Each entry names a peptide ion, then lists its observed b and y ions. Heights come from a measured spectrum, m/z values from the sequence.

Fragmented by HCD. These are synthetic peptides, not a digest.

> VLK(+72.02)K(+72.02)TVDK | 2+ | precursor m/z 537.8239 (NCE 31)
147.113	46	y1
213.160	34	b2
262.140	27	y2
361.208	5	y3
413.276	15	b3
431.748	32	y6²⁺
462.256	21	y4
488.290	56	y7²⁺
613.392	3	b4
662.372	51	y5
714.440	1	b5
862.488	100	y6
928.535	1	b7
975.572	20	y7

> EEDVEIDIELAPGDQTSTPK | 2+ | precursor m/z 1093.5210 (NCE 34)
147.113	10	y1
244.166	24	y2
259.092	56	b2
374.119	25	b3
602.230	20	b5
930.453	100	y9
1001.490	39	y10

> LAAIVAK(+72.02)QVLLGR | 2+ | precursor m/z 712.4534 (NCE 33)
175.119	22	y1
185.128	75	b2
232.140	31	y2
256.166	100	b3
345.224	20	y3
369.250	12	b4
434.269	41	b8²⁺
458.309	16	y4
468.318	2	b5
557.377	3	y5
685.436	8	y6
885.552	13	y7
956.589	14	y8
1055.657	13	y9

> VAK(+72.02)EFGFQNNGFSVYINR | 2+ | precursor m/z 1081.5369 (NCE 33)
171.113	8	b2
175.119	48	y1
289.162	52	y2
371.229	100	b3
402.246	47	y3
500.271	19	b4
565.309	90	y4
664.378	24	y5
704.361	5	b6
751.410	55	y6
898.478	19	y7
955.500	45	y8
1069.542	43	y9
1183.585	70	y10
1311.644	54	y11
1458.712	32	y12
1498.696	18	b13
1515.734	89	y13
1662.802	54	y14
1791.845	25	y15

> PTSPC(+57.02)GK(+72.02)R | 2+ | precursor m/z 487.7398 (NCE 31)
175.119	53	y1
199.108	100	b2
286.140	31	b3
375.235	7	y2
400.684	5	b7²⁺
432.257	21	y3
543.223	1	b5
600.245	1	b6

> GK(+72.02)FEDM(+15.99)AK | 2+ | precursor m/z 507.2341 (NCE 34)
147.113	10	y1
218.150	9	y2
258.145	59	b2
365.185	15	y3
378.665	1	y6²⁺
405.213	6	b3
478.723	4	y7²⁺
480.212	23	y4
534.256	1	b4
609.255	31	y5
649.283	1	b5
756.323	100	y6

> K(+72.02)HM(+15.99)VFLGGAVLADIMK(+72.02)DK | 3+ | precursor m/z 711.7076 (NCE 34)
147.113	25	y1
262.140	20	y2
297.152	6	y4²⁺
338.182	19	b2
366.181	6	b5²⁺
451.234	15	b7²⁺
462.256	49	y3
479.744	57	b8²⁺
485.218	8	b3
515.263	44	b9²⁺
564.797	8	b10²⁺
584.286	20	b4
593.296	51	y4
706.380	39	y5
731.354	21	b5
821.407	54	y6
844.439	21	b6
892.444	100	y7
958.482	41	b8
1005.529	81	y8
1029.519	97	b9
1104.597	14	y9
1128.587	41	b10

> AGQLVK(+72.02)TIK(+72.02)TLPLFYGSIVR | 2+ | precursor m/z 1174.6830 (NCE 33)
175.119	74	y1
257.124	95	b3
370.208	57	b4
1051.594	99	y9
1164.678	33	y10
1265.725	96	y11
1465.841	100	y12
1578.925	45	y13
1679.973	91	y14
1880.089	53	y15

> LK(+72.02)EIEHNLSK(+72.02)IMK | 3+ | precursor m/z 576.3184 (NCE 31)
147.113	85	y1
278.153	48	y2
314.207	85	b2
391.237	12	y3
411.721	8	b6²⁺
443.250	20	b3
453.260	6	y7²⁺
468.743	39	b7²⁺
521.789	43	y8²⁺
556.334	3	b4
568.801	18	b9²⁺
586.311	13	y9²⁺
591.353	19	y4
642.853	16	y10²⁺
668.859	3	b10²⁺
678.385	31	y5
685.377	5	b5
707.374	100	y11²⁺
790.921	3	b12²⁺
791.470	35	y6
807.432	63	y12²⁺
905.512	41	y7
936.479	14	b7
1042.571	26	y8
1136.595	6	b9
1171.614	5	y9
1284.698	12	y10

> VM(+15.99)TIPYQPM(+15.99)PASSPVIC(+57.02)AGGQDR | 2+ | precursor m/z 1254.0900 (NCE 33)
175.119	23	y1
247.111	91	b2
290.146	5	y2
348.159	100	b3
418.204	2	y3
461.243	20	b4
475.226	5	y4
532.247	19	y5
603.284	17	y6
721.359	2	b6
829.885	4	y16²⁺
849.417	5	b7

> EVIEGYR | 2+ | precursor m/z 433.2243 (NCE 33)
175.119	39	y1
229.118	17	b2
338.182	6	y2
342.202	1	b3
395.204	82	y3
524.246	100	y4
637.330	81	y5
736.399	4	y6